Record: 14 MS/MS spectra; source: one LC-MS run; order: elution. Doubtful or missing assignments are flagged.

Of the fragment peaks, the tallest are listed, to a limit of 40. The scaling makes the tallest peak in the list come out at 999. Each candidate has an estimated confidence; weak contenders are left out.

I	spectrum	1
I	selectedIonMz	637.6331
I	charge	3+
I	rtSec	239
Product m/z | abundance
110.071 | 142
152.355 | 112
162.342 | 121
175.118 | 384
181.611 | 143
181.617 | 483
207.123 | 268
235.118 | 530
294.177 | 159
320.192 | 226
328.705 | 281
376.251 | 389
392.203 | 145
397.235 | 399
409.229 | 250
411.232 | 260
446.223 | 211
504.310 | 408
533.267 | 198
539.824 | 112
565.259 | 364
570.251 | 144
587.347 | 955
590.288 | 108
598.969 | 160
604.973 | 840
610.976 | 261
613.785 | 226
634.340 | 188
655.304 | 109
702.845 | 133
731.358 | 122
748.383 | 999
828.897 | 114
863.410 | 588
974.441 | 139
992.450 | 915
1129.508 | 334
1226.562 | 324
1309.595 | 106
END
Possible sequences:
  [+304.2071]-AQT[+79.9663]PHEDGGPQPHR, probability 0.99
Formula: C71[13C]7H121N24[15N]2O28P
Explained intensity: 76%
Bonds covered: 10 of 13
From protein: E3 ubiquitin-protein ligase TRIM56 (TRIM56, Q9BRZ2)
Peak labels:
y7: 748.383
b3-H3PO4: 587.347
y9: 992.450
precursor-H3PO4+++: 604.973
y8: 863.410
internal PH: 235.118
b2: 504.310
b1: 376.251
y1: 175.118
y10++: 565.259
y10: 1129.508
y11: 1226.562
internal PH-CO: 207.123
b5-H3PO4++: 411.232
y3: 409.229
y11++: 613.785
b7-H3PO4++: 533.267
y5: 634.340
y3-NH3: 392.203
immonium H: 110.071
y9-H2O: 974.441
b11-H3PO4++: 702.845
y7-NH3: 731.358
y12-H3PO4++: 655.304
b9-H3PO4++: 590.288
y12-H3PO4: 1309.595

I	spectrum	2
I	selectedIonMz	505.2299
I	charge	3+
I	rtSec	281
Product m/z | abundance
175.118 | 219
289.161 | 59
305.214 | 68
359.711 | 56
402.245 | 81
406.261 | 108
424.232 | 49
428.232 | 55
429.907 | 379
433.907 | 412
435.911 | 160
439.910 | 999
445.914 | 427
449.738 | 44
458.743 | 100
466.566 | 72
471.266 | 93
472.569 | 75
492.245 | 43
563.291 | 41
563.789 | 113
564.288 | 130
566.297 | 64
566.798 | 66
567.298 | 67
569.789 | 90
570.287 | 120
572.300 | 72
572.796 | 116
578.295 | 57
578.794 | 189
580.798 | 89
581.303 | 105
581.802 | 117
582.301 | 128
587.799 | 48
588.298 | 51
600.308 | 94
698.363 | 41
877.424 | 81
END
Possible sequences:
  [+304.2071]-TS[+79.9663]SRES[+79.9663]LNR, probability 0.60
  [+304.2071]-TSS[+79.9663]RES[+79.9663]LNR, probability 0.30
From protein: Golgin subfamily A member 4 (GOLGA4, Q13439)
Peak labels, assuming the first:
y1: 175.118
b1: 406.261
y5-H3PO4: 600.308
y4-H3PO4: 471.266
y3: 402.245
precursor-H3PO4+++: 472.569
tag ion: 305.214
y2: 289.161
b4-H3PO4++: 359.711
b5-H3PO4++: 424.232

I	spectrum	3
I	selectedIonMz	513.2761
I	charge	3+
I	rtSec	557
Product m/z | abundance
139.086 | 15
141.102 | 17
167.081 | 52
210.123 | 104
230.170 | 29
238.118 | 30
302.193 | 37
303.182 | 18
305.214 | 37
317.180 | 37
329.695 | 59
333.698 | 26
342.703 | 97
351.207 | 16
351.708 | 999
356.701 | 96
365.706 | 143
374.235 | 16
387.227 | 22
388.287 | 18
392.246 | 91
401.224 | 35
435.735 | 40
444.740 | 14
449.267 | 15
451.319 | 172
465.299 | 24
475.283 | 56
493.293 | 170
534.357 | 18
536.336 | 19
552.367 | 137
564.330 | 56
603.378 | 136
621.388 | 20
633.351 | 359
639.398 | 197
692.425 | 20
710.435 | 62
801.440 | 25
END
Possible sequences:
  [+304.2071]-STAS[+79.9663]PASTK[+304.2071], probability 0.99
Formula: C50[13C]14H111N12[15N]4O24P
Explained intensity: 41%
Bonds covered: 7 of 8
From protein: MYND-type zinc finger-containing chromatin reader ZMYND8 (ZMYND8, Q9ULU4)
Peak labels:
b4-H3PO4: 633.351
y3: 639.398
y1: 451.319
b2: 493.293
y2: 552.367
b1: 392.246
y4: 710.435
b2-H2O: 475.283
b3: 564.330
tag ion: 305.214
b6-H3PO4: 801.440
a2: 465.299
y4-H2O: 692.425
y3-H2O: 621.388
a3: 536.336
y2-H2O: 534.357

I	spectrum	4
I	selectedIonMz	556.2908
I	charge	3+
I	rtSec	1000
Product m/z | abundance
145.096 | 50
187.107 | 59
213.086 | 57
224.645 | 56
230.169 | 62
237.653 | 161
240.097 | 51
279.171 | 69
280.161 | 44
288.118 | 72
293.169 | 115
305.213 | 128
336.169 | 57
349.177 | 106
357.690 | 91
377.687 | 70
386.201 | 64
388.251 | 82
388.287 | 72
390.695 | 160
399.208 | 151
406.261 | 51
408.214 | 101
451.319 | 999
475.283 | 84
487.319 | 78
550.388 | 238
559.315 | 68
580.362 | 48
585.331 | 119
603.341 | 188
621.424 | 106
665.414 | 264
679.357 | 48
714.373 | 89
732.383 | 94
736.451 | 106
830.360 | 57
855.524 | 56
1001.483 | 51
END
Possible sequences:
  [+304.2071]-TS[+79.9663]QETADVK[+304.2071], probability 0.95
Formula: C55[13C]14H118N13[15N]4O27P
Explained intensity: 49%
Bonds covered: 6 of 8
From protein: Nuclear pore complex protein Nup93 (NUP93, Q8N1F7)
Peak labels:
y1: 451.319
y3: 665.414
y2: 550.388
b3-H3PO4: 603.341
tag ion: 305.213
y4: 736.451
b4-H3PO4: 732.383
b2-H3PO4: 475.283
internal TAD: 288.118
b4: 830.360
b1: 406.261

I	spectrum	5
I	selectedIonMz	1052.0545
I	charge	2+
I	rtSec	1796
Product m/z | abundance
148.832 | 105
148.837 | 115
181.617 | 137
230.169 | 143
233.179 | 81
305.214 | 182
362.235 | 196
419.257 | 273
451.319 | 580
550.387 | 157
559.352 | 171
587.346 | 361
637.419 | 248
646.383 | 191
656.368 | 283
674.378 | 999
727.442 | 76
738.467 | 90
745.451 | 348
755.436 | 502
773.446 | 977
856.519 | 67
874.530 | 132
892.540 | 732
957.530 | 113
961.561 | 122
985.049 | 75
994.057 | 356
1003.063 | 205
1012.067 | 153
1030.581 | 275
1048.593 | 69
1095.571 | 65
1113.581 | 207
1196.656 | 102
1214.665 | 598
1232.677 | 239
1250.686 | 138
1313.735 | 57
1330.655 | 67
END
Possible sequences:
  [+304.2071]-GGPASVPSSS[+79.9663]PGTSVK[+304.2071], probability 0.95
Formula: C75[13C]14H150N19[15N]4O32P
Explained intensity: 75%
Bonds covered: 11 of 15
From protein: Cytoplasmic dynein 1 light intermediate chain 2 (DYNC1LI2, O43237)
Peak labels:
b5: 674.378
b6: 773.446
y6: 892.540
y1: 451.319
b6-H2O: 755.436
b4: 587.346
a6: 745.451
b5-H2O: 656.368
b2: 419.257
y3: 637.419
y10-H3PO4: 1232.677
b10-H3PO4: 1113.581
precursor-H3PO4++: 1003.063
b1: 362.235
a5: 646.383
tag ion: 305.214
a4: 559.352
y2: 550.387
y6-H2O: 874.530
y7-H3PO4: 961.561
b8: 957.530
y4: 738.467
y8-H3PO4: 1048.593
y10: 1330.655

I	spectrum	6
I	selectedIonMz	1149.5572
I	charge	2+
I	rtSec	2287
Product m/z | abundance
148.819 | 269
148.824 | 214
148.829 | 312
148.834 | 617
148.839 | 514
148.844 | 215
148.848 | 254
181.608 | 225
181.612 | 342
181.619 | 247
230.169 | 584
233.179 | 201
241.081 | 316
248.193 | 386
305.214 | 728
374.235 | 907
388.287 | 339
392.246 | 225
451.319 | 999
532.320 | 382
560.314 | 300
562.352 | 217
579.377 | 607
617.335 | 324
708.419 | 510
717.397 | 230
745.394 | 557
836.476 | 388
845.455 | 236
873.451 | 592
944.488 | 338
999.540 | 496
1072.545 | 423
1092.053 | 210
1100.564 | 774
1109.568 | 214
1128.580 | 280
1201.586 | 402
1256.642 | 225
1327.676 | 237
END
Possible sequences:
  [+304.2071]-S[+79.9663]WGQQAQEYQEQK[+304.2071], probability 0.99
Formula: C85[13C]14H151N22[15N]4O34P
Explained intensity: 53%
Bonds covered: 8 of 12
From protein: F-actin-uncapping protein LRRC16A (CARMIL1, Q5VZK9)
Peak labels:
y1: 451.319
precursor-H3PO4++: 1100.564
tag ion: 305.214
y2: 579.377
b5-H3PO4: 873.451
b4-H3PO4: 745.394
y3: 708.419
y5: 999.540
b7-H3PO4: 1072.545
b8-H3PO4: 1201.586
y4: 836.476
b6-H3PO4: 944.488
b3-H3PO4: 617.335
b2-H3PO4: 560.314
y6: 1128.580
y8: 1327.676
y7: 1256.642
y2-NH3: 562.352

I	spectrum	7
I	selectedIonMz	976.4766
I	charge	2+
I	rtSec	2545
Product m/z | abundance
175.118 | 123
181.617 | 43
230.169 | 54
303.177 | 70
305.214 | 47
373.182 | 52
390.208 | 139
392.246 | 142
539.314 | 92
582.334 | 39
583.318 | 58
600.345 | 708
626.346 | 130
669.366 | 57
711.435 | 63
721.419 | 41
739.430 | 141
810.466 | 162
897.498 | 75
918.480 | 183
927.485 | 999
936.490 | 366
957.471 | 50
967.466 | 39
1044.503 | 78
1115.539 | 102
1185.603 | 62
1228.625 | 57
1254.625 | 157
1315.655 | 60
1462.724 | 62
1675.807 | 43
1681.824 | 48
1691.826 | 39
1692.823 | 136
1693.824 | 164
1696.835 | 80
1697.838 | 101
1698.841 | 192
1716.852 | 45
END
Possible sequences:
  [+304.2071]-SFSLASSSNS[+79.9663]PISQR, probability 0.99
Formula: C73[13C]7H132N21[15N]2O31P
Explained intensity: 72%
Bonds covered: 11 of 14
From protein: Oxysterol-binding protein-related protein 11 (OSBPL11, Q9BXB4)
Peak labels:
precursor-H3PO4++: 927.485
y5: 600.345
b5: 810.466
b10-H3PO4: 1254.625
b1: 392.246
b4: 739.430
y3: 390.208
b3: 626.346
y1: 175.118
y11-H3PO4: 1115.539
b2: 539.314
y10-H3PO4: 1044.503
b6: 897.498
y2: 303.177
a4: 711.435
y14-H3PO4: 1462.724
b9: 1185.603
y13-H3PO4: 1315.655
y5-NH3: 583.318
y6-H3PO4: 669.366
y12-H3PO4: 1228.625
y3-NH3: 373.182
y9-H3PO4: 957.471
tag ion: 305.214
b4-H2O: 721.419
precursor-H2O++: 967.466
y5-H2O: 582.334

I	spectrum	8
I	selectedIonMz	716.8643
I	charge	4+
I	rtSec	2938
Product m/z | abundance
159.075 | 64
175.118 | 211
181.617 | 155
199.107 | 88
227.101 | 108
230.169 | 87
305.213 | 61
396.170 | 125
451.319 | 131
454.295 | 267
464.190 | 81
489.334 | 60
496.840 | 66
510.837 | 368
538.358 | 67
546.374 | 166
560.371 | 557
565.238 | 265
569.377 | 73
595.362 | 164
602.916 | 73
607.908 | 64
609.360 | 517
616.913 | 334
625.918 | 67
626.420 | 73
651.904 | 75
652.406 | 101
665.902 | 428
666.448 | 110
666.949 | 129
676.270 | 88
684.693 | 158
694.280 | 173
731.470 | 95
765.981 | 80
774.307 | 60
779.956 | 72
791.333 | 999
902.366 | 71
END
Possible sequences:
  [+304.2071]-K[+304.2071]TS[+79.9663]LVIVESADNQPETC[+57.0215]ER, probability 0.70
  [+304.2071]-K[+304.2071]T[+79.9663]SLVIVESADNQPETC[+57.0215]ER, probability 0.25
From protein: Ankyrin-2 (ANK2, Q01484)
Peak labels, assuming the first:
y6: 791.333
b5-H3PO4++: 560.371
b5++: 609.360
b6++: 665.902
b4-H3PO4++: 510.837
b6-H3PO4++: 616.913
b3-H3PO4++: 454.295
y4: 565.238
y1: 175.118
y5: 694.280
b7-H3PO4++ isotope: 666.949
y6++: 396.170
b7-H3PO4++: 666.448
internal PE: 227.101
y5-H2O: 676.270
internal PE-CO: 199.107
y3: 464.190
b8++: 779.956
y7-NH3: 902.366
internal SA: 159.075
tag ion: 305.213
y6-NH3: 774.307

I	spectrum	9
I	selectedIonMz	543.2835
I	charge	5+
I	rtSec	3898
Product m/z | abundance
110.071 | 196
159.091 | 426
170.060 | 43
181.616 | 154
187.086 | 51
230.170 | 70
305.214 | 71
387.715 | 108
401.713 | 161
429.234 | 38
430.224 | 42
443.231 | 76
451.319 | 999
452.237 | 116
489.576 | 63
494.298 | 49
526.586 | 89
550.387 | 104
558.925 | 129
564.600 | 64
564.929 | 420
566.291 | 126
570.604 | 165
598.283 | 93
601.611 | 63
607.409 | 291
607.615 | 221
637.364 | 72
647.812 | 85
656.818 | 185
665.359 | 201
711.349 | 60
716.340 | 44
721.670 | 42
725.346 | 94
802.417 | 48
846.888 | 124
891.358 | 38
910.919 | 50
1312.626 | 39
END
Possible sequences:
  [+304.2071]-TC[+57.0215]VHTFFDHQDQVWGVK[+304.2071], probability 0.99
Formula: C111[13C]14H184N28[15N]4O33S
Explained intensity: 78%
Bonds covered: 12 of 16
From protein: Superkiller complex protein 8 (SKIC8, Q9GZS3)
Peak labels:
y1: 451.319
immonium W: 159.091
b11+++: 564.929
y3: 607.409
b12+++: 607.615
b3: 665.359
immonium H: 110.071
b8++: 656.818
b4++: 401.713
b2: 566.291
b11++: 846.888
b5++: 452.237
y2: 550.387
b9++: 725.346
b10+++: 526.586
b8-H2O++: 647.812
b5-H2O++: 443.231
a3: 637.364
tag ion: 305.214
b12++: 910.919
b4: 802.417
b9-H2O++: 716.340
y15^5: 430.224
b15+++: 721.670
b8: 1312.626

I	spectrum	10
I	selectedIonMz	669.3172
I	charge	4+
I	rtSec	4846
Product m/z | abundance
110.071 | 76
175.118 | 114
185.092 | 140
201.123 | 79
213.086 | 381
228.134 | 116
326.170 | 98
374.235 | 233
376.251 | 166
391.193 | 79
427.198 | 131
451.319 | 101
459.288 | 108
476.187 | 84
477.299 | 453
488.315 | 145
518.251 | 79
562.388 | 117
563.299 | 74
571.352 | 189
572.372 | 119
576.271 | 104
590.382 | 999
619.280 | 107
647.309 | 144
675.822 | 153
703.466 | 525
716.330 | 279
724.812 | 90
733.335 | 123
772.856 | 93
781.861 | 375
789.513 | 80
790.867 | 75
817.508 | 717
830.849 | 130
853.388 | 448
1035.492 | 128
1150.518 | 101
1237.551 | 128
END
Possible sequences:
  [+304.2071]-ATLLNVPDLS[+79.9663]DSIHS[+79.9663]ANASER, probability 0.60
  [+304.2071]-ATLLNVPDLSDS[+79.9663]IHS[+79.9663]ANASER, probability 0.40
From protein: Tight junction protein 1 (TJP1, Q07157)
Peak labels, assuming the first:
b3: 590.382
b5: 817.508
b4: 703.466
b2: 477.299
y8-H3PO4: 853.388
internal PD: 213.086
y7-H3PO4: 716.330
b1: 376.251
y6: 647.309
internal PD-CO: 185.092
y8-H3PO4++: 427.198
y15-H3PO4++: 830.849
b3-H2O: 572.372
a3: 562.388
internal LN: 228.134
y1: 175.118
b2-H2O: 459.288
y5: 576.271
internal PDL: 326.170
y13-H3PO4++: 724.812
y8++: 476.187
a5: 789.513
y3: 391.193
internal SI: 201.123
immonium H: 110.071

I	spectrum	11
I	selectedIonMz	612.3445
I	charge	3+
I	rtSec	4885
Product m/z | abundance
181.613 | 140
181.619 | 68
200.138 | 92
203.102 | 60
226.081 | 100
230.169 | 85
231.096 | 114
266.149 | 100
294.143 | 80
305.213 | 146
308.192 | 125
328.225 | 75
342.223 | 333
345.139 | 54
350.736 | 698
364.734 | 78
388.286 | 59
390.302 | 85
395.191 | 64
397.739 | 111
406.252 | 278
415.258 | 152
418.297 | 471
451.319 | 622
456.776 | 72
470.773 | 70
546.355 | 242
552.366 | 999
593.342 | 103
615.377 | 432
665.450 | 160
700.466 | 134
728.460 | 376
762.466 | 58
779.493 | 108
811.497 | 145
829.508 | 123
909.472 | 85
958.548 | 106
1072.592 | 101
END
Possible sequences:
  [+304.2071]-LQS[+79.9663]LTENLTK[+304.2071], probability 0.99
Formula: C65[13C]14H138N15[15N]4O27P
Explained intensity: 58%
Bonds covered: 6 of 9
From protein: Desmoplakin (DSP, P15924)
Peak labels:
y2: 552.366
y1: 451.319
b1: 418.297
b3-H3PO4: 615.377
b4-H3PO4: 728.460
b2: 546.355
y3: 665.450
tag ion: 305.213
b5-H3PO4: 829.508
internal TE: 231.096
y4: 779.493
b6-H3PO4: 958.548
b7-H3PO4: 1072.592
b5-H2O: 909.472
a1: 390.302
internal TE-CO: 203.102
y4-NH3: 762.466
internal TEN: 345.139

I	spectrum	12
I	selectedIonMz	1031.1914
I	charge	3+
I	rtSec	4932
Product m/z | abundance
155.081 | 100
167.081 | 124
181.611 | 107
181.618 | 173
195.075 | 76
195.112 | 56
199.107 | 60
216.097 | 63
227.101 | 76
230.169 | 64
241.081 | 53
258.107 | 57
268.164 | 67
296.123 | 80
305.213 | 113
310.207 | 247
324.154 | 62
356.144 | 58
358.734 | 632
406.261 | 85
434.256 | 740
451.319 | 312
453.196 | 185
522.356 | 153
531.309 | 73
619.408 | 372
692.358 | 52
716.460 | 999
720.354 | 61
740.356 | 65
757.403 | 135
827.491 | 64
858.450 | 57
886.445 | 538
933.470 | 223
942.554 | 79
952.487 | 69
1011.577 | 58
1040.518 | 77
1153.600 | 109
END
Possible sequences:
  [+304.2071]-EPPEEPGLSQEGAMLLS[+79.9663]PEPPAK[+304.2071], probability 0.95
Formula: C121[13C]14H218N27[15N]4O46PS
Explained intensity: 83%
Bonds covered: 11 of 22
From protein: Histone-lysine N-methyltransferase SETD1B (SETD1B, Q9UPS6)
Peak labels:
y4: 716.460
b1: 434.256
y4++: 358.734
b5: 886.445
y3: 619.408
y1: 451.319
y3++: 310.207
internal PPEE: 453.196
y2: 522.356
b4: 757.403
tag ion: 305.213
b8: 1153.600
internal PG: 155.081
a1: 406.261
y6: 942.554
b7: 1040.518
internal PE: 227.101
b2: 531.309
internal PGL: 268.164
y5-H2O: 827.491
internal SQ: 216.097
internal PPE: 324.154
internal PE-CO: 199.107
internal PEE: 356.144
y7-H3PO4: 1011.577
a5: 858.450
internal QE: 258.107
internal PP: 195.112

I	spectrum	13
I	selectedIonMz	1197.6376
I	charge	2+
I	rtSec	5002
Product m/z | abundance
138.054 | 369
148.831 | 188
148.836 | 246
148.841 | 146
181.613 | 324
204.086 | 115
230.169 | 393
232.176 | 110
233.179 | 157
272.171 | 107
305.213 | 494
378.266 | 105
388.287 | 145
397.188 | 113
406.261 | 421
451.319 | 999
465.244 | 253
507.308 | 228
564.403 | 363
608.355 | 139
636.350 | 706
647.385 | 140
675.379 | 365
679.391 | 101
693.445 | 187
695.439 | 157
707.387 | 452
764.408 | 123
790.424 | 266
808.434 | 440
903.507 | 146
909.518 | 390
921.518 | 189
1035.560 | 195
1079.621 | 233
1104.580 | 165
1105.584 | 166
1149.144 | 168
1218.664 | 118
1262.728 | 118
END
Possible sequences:
  [+304.2071]-TTEATLNS[+79.9663]LGISEELK[+304.2071], probability 0.99
Formula: C88[13C]14H175N20[15N]4O38P
Explained intensity: 62%
Bonds covered: 12 of 15
From protein: Tyrosine-protein kinase receptor UFO (AXL, P30530)
Peak labels:
y1: 451.319
b3: 636.350
tag ion: 305.213
b4: 707.387
b5: 808.434
b1: 406.261
y5: 909.518
y2: 564.403
b5-H2O: 790.424
y7: 1079.621
b2: 507.308
b7: 1035.560
b6: 921.518
y3: 693.445
b8-H3PO4 isotope: 1105.584
b8-H3PO4: 1104.580
b6-H2O: 903.507
a3: 608.355
a1: 378.266
a4: 679.391

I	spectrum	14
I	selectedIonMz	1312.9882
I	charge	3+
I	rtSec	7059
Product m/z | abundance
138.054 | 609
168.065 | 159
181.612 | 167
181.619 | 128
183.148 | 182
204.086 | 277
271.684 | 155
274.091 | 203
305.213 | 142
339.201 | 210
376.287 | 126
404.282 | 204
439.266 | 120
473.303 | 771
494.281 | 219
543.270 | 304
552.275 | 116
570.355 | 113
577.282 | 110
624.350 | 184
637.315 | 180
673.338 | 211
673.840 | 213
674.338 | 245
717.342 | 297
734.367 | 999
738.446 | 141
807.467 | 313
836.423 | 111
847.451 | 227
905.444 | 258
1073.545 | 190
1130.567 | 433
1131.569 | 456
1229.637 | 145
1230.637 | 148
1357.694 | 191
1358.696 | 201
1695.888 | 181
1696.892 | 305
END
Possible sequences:
  [+304.2071]-VS[+79.9663]PPAS[+79.9663]PTLEVELGSAELPLQGAVGPELPPGGGHGR, probability 0.85
Formula: C161[13C]7H273N43[15N]2O59P2
Explained intensity: 61%
Bonds covered: 10 of 35
From protein: E3 ubiquitin-protein ligase SH3RF1 (SH3RF1, Q7Z6J0)
Peak labels:
y8: 734.367
b2-H3PO4: 473.303
y12 isotope: 1131.569
y12: 1130.567
y18 isotope: 1696.892
y8-NH3: 717.342
b6-H3PO4: 905.444
y9: 847.451
internal PLQ: 339.201
b1: 404.282
y15 isotope: 1358.696
y15: 1357.694
y11: 1073.545
y18: 1695.888
y7: 637.315
y13 isotope: 1230.637
y13: 1229.637
tag ion: 305.213
b5-H3PO4: 738.446
a1: 376.287
b3-H3PO4: 570.355
b5: 836.423

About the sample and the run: Sample source (organism): Homo sapiens. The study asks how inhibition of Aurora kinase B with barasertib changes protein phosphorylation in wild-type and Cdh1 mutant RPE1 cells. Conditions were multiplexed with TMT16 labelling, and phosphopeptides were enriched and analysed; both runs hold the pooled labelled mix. Experimental condition: strain: RPE1; material: cells; tmt mix: wild type and Cdh1 mutant, barasertib and untreated. Proteins were proteolysed with trypsin. The spectra come from Orbitrap Eclipse, and fragmentation was by HCD.